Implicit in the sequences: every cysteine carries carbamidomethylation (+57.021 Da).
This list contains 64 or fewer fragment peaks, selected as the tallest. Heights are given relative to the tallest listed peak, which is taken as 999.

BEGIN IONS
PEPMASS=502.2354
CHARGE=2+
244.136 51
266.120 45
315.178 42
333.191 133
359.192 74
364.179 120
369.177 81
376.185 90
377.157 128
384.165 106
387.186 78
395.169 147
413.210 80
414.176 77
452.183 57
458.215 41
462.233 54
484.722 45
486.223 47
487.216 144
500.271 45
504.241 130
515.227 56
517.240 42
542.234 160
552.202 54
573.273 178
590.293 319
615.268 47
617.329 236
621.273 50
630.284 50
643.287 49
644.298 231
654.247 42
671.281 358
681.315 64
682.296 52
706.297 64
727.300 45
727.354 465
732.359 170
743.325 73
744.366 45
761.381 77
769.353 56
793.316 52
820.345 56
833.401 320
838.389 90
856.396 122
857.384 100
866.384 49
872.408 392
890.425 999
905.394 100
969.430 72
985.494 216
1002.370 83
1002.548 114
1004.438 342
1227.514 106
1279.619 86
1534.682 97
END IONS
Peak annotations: 315.178 (y2-H2O), 333.191 (y2), 364.179 (y5^2), 377.157 (int(EHQ-H2O)), 395.169 (int(EHQ)), 414.176 (b3), 462.233 (y3), 542.234 (b4), 590.293 (y4), 643.287 (a5), 654.247 (b5-NH3), 671.281 (b5), 727.354 (y5), 838.389 (y6-H2O), 856.396 (y6)
Top hit: FEHQEWK
P(correct): 99%
Calculated monoisotopic mass: 1002.4559 Da; Matched intensity: 28%; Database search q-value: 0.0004; From protein: Signal recognition particle subunit SRP68 (SRP68, Q9UHB9); Residues: 199-205; Taxon: Homo sapiens; Precursor neutral mass: 1002.456 Da

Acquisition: In terms of species, the sample is from Homo sapiens. Digestion enzyme: trypsin. The data come from timsTOF Pro. Fragment m/z values are singly charged equivalents where a charge could be assigned, and as recorded otherwise.